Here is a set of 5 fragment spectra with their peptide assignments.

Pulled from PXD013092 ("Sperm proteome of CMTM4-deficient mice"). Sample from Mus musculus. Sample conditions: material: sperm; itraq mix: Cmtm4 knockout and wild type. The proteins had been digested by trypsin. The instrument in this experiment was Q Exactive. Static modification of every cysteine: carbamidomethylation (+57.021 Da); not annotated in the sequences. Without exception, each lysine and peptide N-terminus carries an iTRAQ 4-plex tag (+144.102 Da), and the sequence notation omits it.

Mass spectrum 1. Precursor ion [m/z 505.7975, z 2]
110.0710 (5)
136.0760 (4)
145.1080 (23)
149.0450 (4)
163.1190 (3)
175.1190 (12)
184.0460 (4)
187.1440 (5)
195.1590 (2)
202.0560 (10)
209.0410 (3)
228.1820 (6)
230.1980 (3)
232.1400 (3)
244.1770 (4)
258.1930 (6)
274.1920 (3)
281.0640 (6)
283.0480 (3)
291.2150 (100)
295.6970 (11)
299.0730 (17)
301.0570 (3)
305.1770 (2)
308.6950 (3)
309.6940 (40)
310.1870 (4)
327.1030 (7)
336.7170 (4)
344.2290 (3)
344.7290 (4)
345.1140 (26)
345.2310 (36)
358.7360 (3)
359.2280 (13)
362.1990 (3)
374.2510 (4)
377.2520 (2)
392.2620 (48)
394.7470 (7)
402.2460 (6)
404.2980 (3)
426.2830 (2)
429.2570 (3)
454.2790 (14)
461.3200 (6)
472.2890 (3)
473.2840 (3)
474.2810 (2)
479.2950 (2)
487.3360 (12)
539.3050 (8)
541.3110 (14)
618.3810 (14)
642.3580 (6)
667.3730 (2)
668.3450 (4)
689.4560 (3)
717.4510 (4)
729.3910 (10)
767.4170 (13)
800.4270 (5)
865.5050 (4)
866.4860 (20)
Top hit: VVEHNIR
Match probability: 0.90
Competing matches: -
Explained intensity: 16%
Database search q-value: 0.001
Precursor neutral mass: 1009.580 Da
Stretches of unproven order: none
Peak identities:
110.0710 (5) [imm(H)]
136.0760 (4) [?]
145.1080 (23) [tag ion]
149.0450 (4) [?]
163.1190 (3) [?]
175.1190 (12) [y1]
184.0460 (4) [?]
187.1440 (5) [?]
195.1590 (2) [?]
202.0560 (10) [?]
209.0410 (3) [?]
228.1820 (6) [?]
230.1980 (3) [?]
232.1400 (3) [?]
244.1770 (4) [b1]
258.1930 (6) [?]
274.1920 (3) [?]
281.0640 (6) [?]
283.0480 (3) [?]
291.2150 (100) [?]
295.6970 (11) [?]
299.0730 (17) [?]
301.0570 (3) [?]
305.1770 (2) [b4(2+)]
308.6950 (3) [?]
309.6940 (40) [?]
310.1870 (4) [?]
327.1030 (7) [?]
336.7170 (4) [?]
344.2290 (3) [?]
344.7290 (4) [?]
345.1140 (26) [?]
345.2310 (36) [?]
358.7360 (3) [?]
359.2280 (13) [?]
362.1990 (3) [b5(2+)]
374.2510 (4) [?]
377.2520 (2) [?]
392.2620 (48) [?]
394.7470 (7) [?]
402.2460 (6) [y3]
404.2980 (3) [?]
426.2830 (2) [?]
429.2570 (3) [?]
454.2790 (14) [b3-18]
461.3200 (6) [?]
472.2890 (3) [b3]
473.2840 (3) [?]
474.2810 (2) [?]
479.2950 (2) [?]
487.3360 (12) [?]
539.3050 (8) [y4]
541.3110 (14) [?]
618.3810 (14) [?]
642.3580 (6) [?]
667.3730 (2) [?]
668.3450 (4) [y5]
689.4560 (3) [?]
717.4510 (4) [?]
729.3910 (10) [?]
767.4170 (13) [y6]
800.4270 (5) [?]
865.5050 (4) [?]
866.4860 (20) [?]

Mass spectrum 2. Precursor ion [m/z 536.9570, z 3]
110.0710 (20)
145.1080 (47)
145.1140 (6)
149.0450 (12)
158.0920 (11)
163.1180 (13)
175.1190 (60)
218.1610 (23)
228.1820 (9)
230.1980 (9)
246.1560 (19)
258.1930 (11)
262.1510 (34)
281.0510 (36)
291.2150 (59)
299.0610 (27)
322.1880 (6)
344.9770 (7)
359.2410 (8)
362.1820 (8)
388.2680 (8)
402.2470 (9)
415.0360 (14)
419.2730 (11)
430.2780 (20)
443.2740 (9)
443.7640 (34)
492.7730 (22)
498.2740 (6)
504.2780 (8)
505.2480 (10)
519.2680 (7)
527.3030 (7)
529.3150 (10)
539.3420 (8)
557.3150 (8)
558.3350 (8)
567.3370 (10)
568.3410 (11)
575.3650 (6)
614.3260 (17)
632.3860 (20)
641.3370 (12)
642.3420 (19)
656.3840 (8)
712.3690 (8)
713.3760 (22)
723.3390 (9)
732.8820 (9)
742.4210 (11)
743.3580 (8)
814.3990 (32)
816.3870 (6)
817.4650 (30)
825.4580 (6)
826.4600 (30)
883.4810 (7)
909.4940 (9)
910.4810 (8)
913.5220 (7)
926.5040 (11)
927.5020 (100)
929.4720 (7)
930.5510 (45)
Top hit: TQFSDKPVQDR
Match probability: 0.90
Competing matches: -
Explained intensity: 21%
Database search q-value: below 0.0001
Precursor neutral mass: 1607.849 Da
Stretches of unproven order: Q2-D5, P7-D10
Peak identities:
110.0710 (20) [?]
145.1080 (47) [tag ion]
145.1140 (6) [?]
149.0450 (12) [?]
158.0920 (11) [y1-17]
163.1180 (13) [?]
175.1190 (60) [y1]
218.1610 (23) [a1]
228.1820 (9) [?]
230.1980 (9) [?]
246.1560 (19) [b1]
258.1930 (11) [?]
262.1510 (34) [?]
281.0510 (36) [?]
291.2150 (59) [?]
299.0610 (27) [?]
322.1880 (6) [?]
344.9770 (7) [?]
359.2410 (8) [?]
362.1820 (8) [?]
388.2680 (8) [?]
402.2470 (9) [?]
415.0360 (14) [?]
419.2730 (11) [?]
430.2780 (20) [?]
443.2740 (9) [?]
443.7640 (34) [y6(2+)]
492.7730 (22) [?]
498.2740 (6) [b6(2+)]
504.2780 (8) [?]
505.2480 (10) [?]
519.2680 (7) [?]
527.3030 (7) [?]
529.3150 (10) [?]
539.3420 (8) [?]
557.3150 (8) [?]
558.3350 (8) [?]
567.3370 (10) [?]
568.3410 (11) [?]
575.3650 (6) [?]
614.3260 (17) [y5]
632.3860 (20) [?]
641.3370 (12) [?]
642.3420 (19) [?]
656.3840 (8) [?]
712.3690 (8) [?]
713.3760 (22) [?]
723.3390 (9) [b5]
732.8820 (9) [?]
742.4210 (11) [?]
743.3580 (8) [?]
814.3990 (32) [?]
816.3870 (6) [?]
817.4650 (30) [?]
825.4580 (6) [?]
826.4600 (30) [?]
883.4810 (7) [?]
909.4940 (9) [?]
910.4810 (8) [?]
913.5220 (7) [?]
926.5040 (11) [?]
927.5020 (100) [?]
929.4720 (7) [?]
930.5510 (45) [?]

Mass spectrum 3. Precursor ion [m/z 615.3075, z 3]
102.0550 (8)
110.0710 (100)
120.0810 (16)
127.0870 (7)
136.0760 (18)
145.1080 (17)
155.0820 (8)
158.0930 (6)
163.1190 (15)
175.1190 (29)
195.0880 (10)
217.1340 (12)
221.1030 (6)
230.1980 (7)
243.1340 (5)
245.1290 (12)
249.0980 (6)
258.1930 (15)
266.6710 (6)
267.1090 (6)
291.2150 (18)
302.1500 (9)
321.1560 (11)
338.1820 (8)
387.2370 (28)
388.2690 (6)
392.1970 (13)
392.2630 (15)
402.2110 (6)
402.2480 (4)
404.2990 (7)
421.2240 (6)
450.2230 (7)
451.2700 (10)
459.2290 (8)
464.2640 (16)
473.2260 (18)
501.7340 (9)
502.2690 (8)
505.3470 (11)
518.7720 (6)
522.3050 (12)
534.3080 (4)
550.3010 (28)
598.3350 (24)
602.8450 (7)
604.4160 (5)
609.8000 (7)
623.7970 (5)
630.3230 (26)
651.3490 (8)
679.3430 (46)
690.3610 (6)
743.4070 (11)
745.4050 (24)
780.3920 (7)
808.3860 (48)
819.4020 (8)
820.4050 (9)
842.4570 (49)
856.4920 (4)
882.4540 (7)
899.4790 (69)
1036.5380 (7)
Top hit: LEYEEHGPFFLYR
Match probability: 0.99
Competing matches: -
Explained intensity: 76%
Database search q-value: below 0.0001
Precursor neutral mass: 1842.901 Da
Stretches of unproven order: none
Peak identities:
102.0550 (8) [imm(E)]
110.0710 (100) [imm(H)]
120.0810 (16) [imm(F)]
127.0870 (7) [int(GP-28)]
136.0760 (18) [imm(Y)]
145.1080 (17) [tag ion]
155.0820 (8) [int(GP)]
158.0930 (6) [y1-17]
163.1190 (15) [?]
175.1190 (29) [y1]
195.0880 (10) [int(HG)]
217.1340 (12) [int(PF-28)]
221.1030 (6) [?]
230.1980 (7) [a1]
243.1340 (5) [?]
245.1290 (12) [int(PF)]
249.0980 (6) [int(EH-18)]
258.1930 (15) [b1]
266.6710 (6) [?]
267.1090 (6) [int(EH)]
291.2150 (18) [?]
302.1500 (9) [int(GPF)]
321.1560 (11) [y2-17]
338.1820 (8) [y2]
387.2370 (28) [b2]
388.2690 (6) [?]
392.1970 (13) [int(PFF)]
392.2630 (15) [?]
402.2110 (6) [?]
402.2480 (4) [?]
404.2990 (7) [?]
421.2240 (6) [?]
450.2230 (7) [?]
451.2700 (10) [y3]
459.2290 (8) [?]
464.2640 (16) [?]
473.2260 (18) [b6(2+)]
501.7340 (9) [b7(2+)]
502.2690 (8) [?]
505.3470 (11) [?]
518.7720 (6) [y8(2+)]
522.3050 (12) [a3]
534.3080 (4) [?]
550.3010 (28) [b3]
598.3350 (24) [y4]
602.8450 (7) [?]
604.4160 (5) [?]
609.8000 (7) [?]
623.7970 (5) [b9(2+)]
630.3230 (26) [?]
651.3490 (8) [a4]
679.3430 (46) [b4]
690.3610 (6) [?]
743.4070 (11) [?]
745.4050 (24) [y5]
780.3920 (7) [a5]
808.3860 (48) [b5]
819.4020 (8) [?]
820.4050 (9) [?]
842.4570 (49) [y6]
856.4920 (4) [?]
882.4540 (7) [y7-17]
899.4790 (69) [y7]
1036.5380 (7) [y8]

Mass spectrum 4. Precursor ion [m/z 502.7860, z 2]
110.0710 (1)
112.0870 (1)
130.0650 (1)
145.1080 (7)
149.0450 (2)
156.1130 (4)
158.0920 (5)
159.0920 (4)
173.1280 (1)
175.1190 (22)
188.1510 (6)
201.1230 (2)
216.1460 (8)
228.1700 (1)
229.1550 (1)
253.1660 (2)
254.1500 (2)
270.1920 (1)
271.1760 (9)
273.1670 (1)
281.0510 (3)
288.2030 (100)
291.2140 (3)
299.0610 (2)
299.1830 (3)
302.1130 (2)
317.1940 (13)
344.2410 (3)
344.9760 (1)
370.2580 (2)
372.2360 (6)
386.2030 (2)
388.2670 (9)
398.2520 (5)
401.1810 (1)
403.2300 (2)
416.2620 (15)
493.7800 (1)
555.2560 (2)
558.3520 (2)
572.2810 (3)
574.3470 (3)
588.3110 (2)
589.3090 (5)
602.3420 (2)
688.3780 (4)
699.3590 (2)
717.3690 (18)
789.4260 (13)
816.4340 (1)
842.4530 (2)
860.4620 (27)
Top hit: ATVWDLR
Match probability: 0.99
Competing matches: -
Explained intensity: 79%
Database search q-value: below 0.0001
Precursor neutral mass: 1003.557 Da
Stretches of unproven order: none
Peak identities:
110.0710 (1) [?]
112.0870 (1) [imm(R-17)]
130.0650 (1) [?]
145.1080 (7) [tag ion]
149.0450 (2) [?]
156.1130 (4) [?]
158.0920 (5) [y1-17]
159.0920 (4) [imm(W)]
173.1280 (1) [int(TV-28)]
175.1190 (22) [y1]
188.1510 (6) [a1]
201.1230 (2) [int(TV)]
216.1460 (8) [b1]
228.1700 (1) [?]
229.1550 (1) [?]
253.1660 (2) [?]
254.1500 (2) [?]
270.1920 (1) [y2-18]
271.1760 (9) [y2-17]
273.1670 (1) [?]
281.0510 (3) [?]
288.2030 (100) [y2]
291.2140 (3) [?]
299.0610 (2) [?]
299.1830 (3) [b2-18]
302.1130 (2) [int(WD)]
317.1940 (13) [b2]
344.2410 (3) [?]
344.9760 (1) [?]
370.2580 (2) [?]
372.2360 (6) [?]
386.2030 (2) [y3-17]
388.2670 (9) [a3]
398.2520 (5) [b3-18]
401.1810 (1) [int(VWD)]
403.2300 (2) [y3]
416.2620 (15) [b3]
493.7800 (1) [prec-18(2+)]
555.2560 (2) [?]
558.3520 (2) [?]
572.2810 (3) [y4-17]
574.3470 (3) [a4]
588.3110 (2) [?]
589.3090 (5) [y4]
602.3420 (2) [b4]
688.3780 (4) [y5]
699.3590 (2) [b5-18]
717.3690 (18) [b5]
789.4260 (13) [y6]
816.4340 (1) [?]
842.4530 (2) [?]
860.4620 (27) [?]

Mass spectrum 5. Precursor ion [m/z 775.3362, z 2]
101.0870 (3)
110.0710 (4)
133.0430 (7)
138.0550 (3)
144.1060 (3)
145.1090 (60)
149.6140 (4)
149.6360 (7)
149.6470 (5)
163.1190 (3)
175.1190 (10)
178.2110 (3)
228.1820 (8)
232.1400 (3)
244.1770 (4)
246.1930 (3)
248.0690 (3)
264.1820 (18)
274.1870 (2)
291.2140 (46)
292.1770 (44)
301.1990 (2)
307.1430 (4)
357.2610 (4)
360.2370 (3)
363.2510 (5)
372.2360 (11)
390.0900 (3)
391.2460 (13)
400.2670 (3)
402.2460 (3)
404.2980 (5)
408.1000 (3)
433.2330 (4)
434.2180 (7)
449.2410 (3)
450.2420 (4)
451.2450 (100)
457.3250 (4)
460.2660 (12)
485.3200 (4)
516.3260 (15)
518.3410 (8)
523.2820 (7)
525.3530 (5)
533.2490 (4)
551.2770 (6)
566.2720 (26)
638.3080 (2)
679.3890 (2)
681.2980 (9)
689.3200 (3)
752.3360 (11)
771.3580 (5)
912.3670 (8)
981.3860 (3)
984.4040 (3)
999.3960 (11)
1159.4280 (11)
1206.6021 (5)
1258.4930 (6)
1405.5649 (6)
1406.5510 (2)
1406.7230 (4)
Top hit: FVCSCADDCK
Match probability: 0.99
Competing matches: -
Explained intensity: 69%
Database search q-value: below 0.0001
Precursor neutral mass: 1548.658 Da
Stretches of unproven order: none
Peak identities:
101.0870 (3) [?]
110.0710 (4) [?]
133.0430 (7) [imm(C(cam))]
138.0550 (3) [?]
144.1060 (3) [?]
145.1090 (60) [tag ion]
149.6140 (4) [?]
149.6360 (7) [?]
149.6470 (5) [?]
163.1190 (3) [?]
175.1190 (10) [?]
178.2110 (3) [?]
228.1820 (8) [?]
232.1400 (3) [?]
244.1770 (4) [?]
246.1930 (3) [?]
248.0690 (3) [int(CS)]
264.1820 (18) [a1]
274.1870 (2) [y1-17]
291.2140 (46) [y1]
292.1770 (44) [b1]
301.1990 (2) [?]
307.1430 (4) [?]
357.2610 (4) [?]
360.2370 (3) [?]
363.2510 (5) [a2]
372.2360 (11) [?]
390.0900 (3) [int(CSC-18)]
391.2460 (13) [b2]
400.2670 (3) [?]
402.2460 (3) [?]
404.2980 (5) [?]
408.1000 (3) [int(CSC)]
433.2330 (4) [y2-18]
434.2180 (7) [y2-17]
449.2410 (3) [?]
450.2420 (4) [?]
451.2450 (100) [y2]
457.3250 (4) [?]
460.2660 (12) [?]
485.3200 (4) [?]
516.3260 (15) [?]
518.3410 (8) [?]
523.2820 (7) [a3]
525.3530 (5) [?]
533.2490 (4) [?]
551.2770 (6) [b3]
566.2720 (26) [y3]
638.3080 (2) [b4]
679.3890 (2) [?]
681.2980 (9) [y4]
689.3200 (3) [?]
752.3360 (11) [y5]
771.3580 (5) [?]
912.3670 (8) [y6]
981.3860 (3) [y7-18]
984.4040 (3) [b7]
999.3960 (11) [y7]
1159.4280 (11) [y8]
1206.6021 (5) [?]
1258.4930 (6) [y9]
1405.5649 (6) [?]
1406.5510 (2) [?]
1406.7230 (4) [?]